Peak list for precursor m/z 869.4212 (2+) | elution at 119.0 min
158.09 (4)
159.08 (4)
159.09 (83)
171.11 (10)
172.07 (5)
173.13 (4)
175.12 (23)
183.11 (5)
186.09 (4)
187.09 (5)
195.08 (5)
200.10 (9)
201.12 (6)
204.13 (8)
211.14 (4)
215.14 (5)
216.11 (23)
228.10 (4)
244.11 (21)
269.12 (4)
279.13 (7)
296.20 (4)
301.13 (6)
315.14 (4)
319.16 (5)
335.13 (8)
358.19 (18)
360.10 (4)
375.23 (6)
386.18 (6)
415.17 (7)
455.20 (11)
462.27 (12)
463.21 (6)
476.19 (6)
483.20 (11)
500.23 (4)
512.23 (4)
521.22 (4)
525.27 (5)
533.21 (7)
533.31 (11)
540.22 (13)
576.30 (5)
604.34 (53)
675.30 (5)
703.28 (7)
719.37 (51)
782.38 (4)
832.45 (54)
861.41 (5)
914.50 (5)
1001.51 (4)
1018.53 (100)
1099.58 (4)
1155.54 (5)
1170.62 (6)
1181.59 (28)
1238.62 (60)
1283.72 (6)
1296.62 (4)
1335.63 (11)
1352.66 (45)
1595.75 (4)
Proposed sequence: AAGWNGYWIDAASSLR 0.99
Chemical formula: C79H112N22O23; Theoretical neutral mass: 1736.8271 Da; Precursor error: +0.4 ppm; Protein match: Aspartate-semialdehyde dehydrogenase (asd, Q1LKH8); Organism: Cupriavidus metallidurans
Labelled peaks: 175.12 y(1), 375.23 y(3), 462.27 y(4), 533.31 y(5), 604.34 y(6), 719.37 y(7), 832.45 y(8), 1018.53 y(9), 1181.59 y(10), 1238.62 y(11), 1352.66 y(12), 1595.75 y(14), 200.10 b(3), 386.18 b(4), 500.23 b(5), 158.09 y(1)-NH3, 1001.51 y(9)-NH3, 1335.63 y(12)-NH3, 483.20 b(5)-NH3, 540.22 b(6)-NH3, 703.28 b(7)-NH3, 159.08 int(AS), 172.07 int(NG), 173.13 int(SL-CO), 183.11 int(SL-H2O), 201.12 int(SL), 216.11 int(GW-CO), 244.11 int(GW), 301.13 int(WN), 315.14 int(AGW), 335.13 int(NGY), 415.17 int(GWNG), 159.09 immonium W

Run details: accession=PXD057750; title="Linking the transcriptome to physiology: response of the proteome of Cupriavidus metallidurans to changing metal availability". Taxonomy: Cupriavidus metallidurans CH34. Sample conditions: medium: Tris-buffered mineral salt medium with sodium gluconate. enzyme=trypsin. Instrument and fragmentation method: Orbitrap Exploris 480, HCD.